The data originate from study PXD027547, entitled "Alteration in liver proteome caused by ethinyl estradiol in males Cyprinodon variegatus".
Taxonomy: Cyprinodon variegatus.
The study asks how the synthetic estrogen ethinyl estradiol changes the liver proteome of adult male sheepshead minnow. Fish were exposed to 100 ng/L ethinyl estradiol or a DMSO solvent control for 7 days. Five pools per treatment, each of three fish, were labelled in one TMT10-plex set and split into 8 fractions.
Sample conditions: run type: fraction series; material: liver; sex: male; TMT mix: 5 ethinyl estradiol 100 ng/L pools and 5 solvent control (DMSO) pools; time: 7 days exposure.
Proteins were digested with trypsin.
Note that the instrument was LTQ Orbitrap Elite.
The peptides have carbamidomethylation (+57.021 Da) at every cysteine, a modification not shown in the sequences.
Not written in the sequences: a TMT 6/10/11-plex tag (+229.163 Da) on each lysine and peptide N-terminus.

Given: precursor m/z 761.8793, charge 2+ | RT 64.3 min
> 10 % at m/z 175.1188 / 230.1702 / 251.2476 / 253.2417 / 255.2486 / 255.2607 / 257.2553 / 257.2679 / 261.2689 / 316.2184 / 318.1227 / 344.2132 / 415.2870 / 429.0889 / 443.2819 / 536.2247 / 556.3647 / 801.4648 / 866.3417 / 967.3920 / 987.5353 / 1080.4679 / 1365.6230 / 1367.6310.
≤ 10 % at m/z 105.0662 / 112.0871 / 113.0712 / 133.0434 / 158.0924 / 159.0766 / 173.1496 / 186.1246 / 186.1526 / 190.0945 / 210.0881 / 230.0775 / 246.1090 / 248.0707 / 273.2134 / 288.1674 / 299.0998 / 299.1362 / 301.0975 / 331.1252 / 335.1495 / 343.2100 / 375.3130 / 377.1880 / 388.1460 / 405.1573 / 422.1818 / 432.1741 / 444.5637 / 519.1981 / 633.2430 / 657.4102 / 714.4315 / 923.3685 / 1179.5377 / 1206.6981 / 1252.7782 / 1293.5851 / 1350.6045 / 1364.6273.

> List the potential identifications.
#1 NVLTGSADNSCR [very strong, 99%]

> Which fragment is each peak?
immonium R-NH3 112.0871 | immonium C(cam) 133.0434 | y1-NH3 158.0924 | internal TG 159.0766 | y1 175.1188 | internal DN 230.0775 | tag ion 230.1702 | internal TGS 246.1090 | internal SC 248.0707 | a1 316.2184 | y2-NH3 318.1227 | internal GSAD 331.1252 | y2 335.1495 | b1 344.2132 | internal SADN 388.1460 | a2 415.2870 | y3 422.1818 | b2 443.2819 | y4-NH3 519.1981 | y4 536.2247 | b3 556.3647 | y5-H2O 633.2430 | b4 657.4102 | b5 714.4315 | b6 801.4648 | y8 866.3417 | y9 967.3920 | b8 987.5353 | y10 1080.4679 | y11 1179.5377

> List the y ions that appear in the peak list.
y1, y2, y3, y4, y8, y9, y10 and y11.

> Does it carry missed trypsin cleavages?
No missed sites.

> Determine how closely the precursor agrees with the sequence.
The calculated m/z comes out at 761.8777, for an error of +2.1 ppm.

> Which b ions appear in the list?
b1, b2, b3, b4, b5, b6 and b8.